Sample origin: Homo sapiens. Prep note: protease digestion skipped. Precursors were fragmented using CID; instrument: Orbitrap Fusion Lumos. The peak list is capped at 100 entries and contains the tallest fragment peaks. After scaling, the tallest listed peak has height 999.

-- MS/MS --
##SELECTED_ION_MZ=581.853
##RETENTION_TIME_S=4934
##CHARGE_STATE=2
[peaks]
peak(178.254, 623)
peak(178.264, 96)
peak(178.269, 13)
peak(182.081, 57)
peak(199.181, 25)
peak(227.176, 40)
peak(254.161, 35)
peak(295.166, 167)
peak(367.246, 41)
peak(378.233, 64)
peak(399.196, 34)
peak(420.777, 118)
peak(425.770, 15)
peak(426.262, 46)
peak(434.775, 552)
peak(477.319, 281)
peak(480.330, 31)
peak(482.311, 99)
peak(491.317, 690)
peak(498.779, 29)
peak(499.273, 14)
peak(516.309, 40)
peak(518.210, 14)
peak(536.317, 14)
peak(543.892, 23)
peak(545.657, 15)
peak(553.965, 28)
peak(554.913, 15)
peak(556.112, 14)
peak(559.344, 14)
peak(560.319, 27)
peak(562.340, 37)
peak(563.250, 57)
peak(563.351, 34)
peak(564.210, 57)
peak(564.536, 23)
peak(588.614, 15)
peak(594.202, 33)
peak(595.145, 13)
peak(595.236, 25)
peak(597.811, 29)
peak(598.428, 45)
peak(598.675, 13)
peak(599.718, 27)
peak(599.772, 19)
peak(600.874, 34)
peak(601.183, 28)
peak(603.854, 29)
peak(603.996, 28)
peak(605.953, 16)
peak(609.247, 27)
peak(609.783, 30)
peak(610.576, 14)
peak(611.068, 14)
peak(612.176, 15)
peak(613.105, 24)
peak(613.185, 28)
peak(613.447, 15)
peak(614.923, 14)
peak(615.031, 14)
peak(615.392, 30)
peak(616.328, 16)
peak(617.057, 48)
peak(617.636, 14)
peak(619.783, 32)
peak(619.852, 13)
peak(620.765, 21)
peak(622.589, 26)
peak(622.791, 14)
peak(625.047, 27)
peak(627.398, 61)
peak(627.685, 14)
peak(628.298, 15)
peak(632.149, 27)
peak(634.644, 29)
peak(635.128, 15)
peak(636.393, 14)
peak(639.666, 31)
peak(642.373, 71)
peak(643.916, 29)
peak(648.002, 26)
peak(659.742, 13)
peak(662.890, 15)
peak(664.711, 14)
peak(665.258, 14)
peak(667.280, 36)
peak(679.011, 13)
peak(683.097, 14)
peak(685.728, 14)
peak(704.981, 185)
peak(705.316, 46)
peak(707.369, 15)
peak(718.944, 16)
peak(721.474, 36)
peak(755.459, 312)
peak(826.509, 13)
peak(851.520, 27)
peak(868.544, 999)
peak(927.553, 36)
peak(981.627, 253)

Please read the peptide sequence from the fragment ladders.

The precursor ion at m/z 581.853 carries charge 2+, so its neutral mass is 1161.691 Da.

b series, reading in from the N-terminus, initial value a proton (1.007):
b? 367.246: +366.239 = an unread stretch
b? 480.330: +113.084 = L/I
b? 627.398: +147.068 = F
b? 755.459: +128.061 = Q
b? 868.544: +113.085 = L/I
b? 981.627: +113.083 = L/I
Step from the final b ion to the whole peptide (MH+ - H2O): 163.06 = Y

Sequence with mass gaps: {366.239}LFQLLY. Leu and Ile weigh the same, so both are written L.

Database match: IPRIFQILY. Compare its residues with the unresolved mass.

Gap 366.239 -> IPR (366.238)
Total: 1161.691 Da calculated, 1161.691 Da from the precursor.

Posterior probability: 99%
What each peak is: [(182.081, "y_1"), (199.181, "IL-CO internal"), (227.176, "IL internal"), (254.161, "PR internal"), (295.166, "y_2"), (367.246, "b_3"), (378.233, "b_6++"), (425.770, "b_7-H2O++"), (426.262, "b_7-NH3++"), (434.775, "b_7++"), (480.330, "b_4"), (482.311, "b_8-H2O++"), (491.317, "b_8++"), (627.398, "b_5"), (642.373, "PRIFQ internal"), (755.459, "b_6"), (851.520, "b_7-NH3"), (868.544, "b_7"), (981.627, "b_8")]